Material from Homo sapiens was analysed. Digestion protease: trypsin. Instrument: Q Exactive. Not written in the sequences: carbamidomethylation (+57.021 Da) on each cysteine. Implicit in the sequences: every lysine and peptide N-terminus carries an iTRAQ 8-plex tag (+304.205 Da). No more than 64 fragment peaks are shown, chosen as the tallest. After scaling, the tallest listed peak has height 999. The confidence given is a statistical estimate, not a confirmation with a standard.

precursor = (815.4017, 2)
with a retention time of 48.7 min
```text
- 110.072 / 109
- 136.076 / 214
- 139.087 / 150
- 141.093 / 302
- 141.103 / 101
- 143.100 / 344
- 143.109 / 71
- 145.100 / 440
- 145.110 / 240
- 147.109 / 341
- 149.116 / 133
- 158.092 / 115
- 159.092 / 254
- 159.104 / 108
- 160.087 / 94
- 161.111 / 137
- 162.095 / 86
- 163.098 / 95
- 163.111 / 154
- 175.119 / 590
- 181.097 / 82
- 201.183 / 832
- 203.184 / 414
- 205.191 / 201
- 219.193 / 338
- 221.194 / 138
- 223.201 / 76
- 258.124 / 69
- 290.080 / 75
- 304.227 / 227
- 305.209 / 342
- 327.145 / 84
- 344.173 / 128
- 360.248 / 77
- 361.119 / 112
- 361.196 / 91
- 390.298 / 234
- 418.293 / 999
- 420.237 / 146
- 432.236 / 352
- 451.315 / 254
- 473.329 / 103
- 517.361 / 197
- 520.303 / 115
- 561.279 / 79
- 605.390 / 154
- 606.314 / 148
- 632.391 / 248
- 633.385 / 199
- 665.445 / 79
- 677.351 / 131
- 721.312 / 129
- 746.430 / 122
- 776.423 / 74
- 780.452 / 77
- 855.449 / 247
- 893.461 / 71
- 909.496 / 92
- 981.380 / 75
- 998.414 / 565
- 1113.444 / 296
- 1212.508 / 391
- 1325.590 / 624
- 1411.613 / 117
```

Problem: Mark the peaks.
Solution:
* 175.119 = y1 +R
* 361.196 = y2 +W
* 432.236 = y3 +A
* 561.279 = y4 +E
* 721.312 = y5 +C
* 998.414 = y7 +NY
* 1113.444 = y8 +D
* 1212.508 = y9 +V
* 418.293 = b1 +L
* 517.361 = b2 +V
* 632.391 = b3 +D
* 746.430 = b4 +N
* 909.496 = b5 +Y
* 158.092 = y1-NH3
* 344.173 = y2-NH3
* 981.380 = y7-NH3
* 390.298 = a1
* 361.119 = int CEA
* 136.076 = immonium Y
* 159.092 = immonium W
* 305.209 = cleaved tag

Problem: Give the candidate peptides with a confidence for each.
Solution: LVDNYCEAWR
Match confidence: 99%

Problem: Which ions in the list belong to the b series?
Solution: b1, b2, b3, b4 and b5.